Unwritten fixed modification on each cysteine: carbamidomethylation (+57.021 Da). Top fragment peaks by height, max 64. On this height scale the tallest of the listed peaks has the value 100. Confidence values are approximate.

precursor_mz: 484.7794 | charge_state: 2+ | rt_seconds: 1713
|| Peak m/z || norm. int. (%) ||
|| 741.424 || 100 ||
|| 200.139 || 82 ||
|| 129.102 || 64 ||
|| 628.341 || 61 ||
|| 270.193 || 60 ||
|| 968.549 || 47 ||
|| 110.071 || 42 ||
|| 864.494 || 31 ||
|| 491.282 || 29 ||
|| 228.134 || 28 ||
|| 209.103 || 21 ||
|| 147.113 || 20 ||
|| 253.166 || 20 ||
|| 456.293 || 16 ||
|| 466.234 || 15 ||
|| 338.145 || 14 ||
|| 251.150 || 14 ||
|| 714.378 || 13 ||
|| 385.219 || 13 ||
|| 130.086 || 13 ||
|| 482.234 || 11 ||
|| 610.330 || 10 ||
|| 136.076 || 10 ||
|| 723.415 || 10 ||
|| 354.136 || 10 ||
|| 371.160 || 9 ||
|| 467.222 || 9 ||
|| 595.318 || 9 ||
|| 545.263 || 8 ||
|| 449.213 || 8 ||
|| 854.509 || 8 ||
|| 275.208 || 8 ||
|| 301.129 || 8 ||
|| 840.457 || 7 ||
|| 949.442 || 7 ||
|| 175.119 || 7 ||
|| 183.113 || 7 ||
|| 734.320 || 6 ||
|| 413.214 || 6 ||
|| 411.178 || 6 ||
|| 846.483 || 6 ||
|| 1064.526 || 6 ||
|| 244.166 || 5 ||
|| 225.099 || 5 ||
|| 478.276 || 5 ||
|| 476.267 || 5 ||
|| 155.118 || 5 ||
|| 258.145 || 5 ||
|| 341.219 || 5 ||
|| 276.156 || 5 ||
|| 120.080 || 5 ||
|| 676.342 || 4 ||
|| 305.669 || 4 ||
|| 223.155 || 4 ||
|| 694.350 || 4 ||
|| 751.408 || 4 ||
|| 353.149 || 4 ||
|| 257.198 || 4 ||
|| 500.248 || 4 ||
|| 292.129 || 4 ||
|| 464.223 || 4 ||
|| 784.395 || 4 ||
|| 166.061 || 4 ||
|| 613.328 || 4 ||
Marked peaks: 147.113 -> y1 +K; 275.208 -> y2 +K; 491.282 -> y4 +SE; 628.341 -> y5 +H; 741.424 -> y6 +L; 854.509 -> y7 +I; 228.134 -> b2 +NI; 341.219 -> b3 +L; 478.276 -> b4 +H; 694.350 -> b6 +SE; 129.102 -> y1-18; 130.086 -> y1-17; 257.198 -> y2-18; 610.330 -> y5-18; 305.669 -> y5-18^2+; 723.415 -> y6-18; 676.342 -> b6-18; 200.139 -> a2; 476.267 -> prec-17^2+; 968.549 -> prec; 223.155 -> internal LH-28; 225.099 -> internal HS; 251.150 -> internal LH; 258.145 -> internal EK; 467.222 -> internal LHSE; 482.234 -> internal HSEK; 110.071 -> immonium H
Sequence: NILHSEKK
Probability correct: 0.99
Modifications: none
Chemical formula: C42H73N13O13
Monoisotopic mass: 967.5451 Da
Mass error: -0.9 ppm
Share of listed intensity explained: 62%
Cleavages seen: 6 of 7
Neutral mass: 967.544 Da
Order not fixed by the main ion series: S5-E6

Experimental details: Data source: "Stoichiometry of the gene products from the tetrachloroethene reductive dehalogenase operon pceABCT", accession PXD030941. Digested with trypsin. Run on Orbitrap Exploris 480.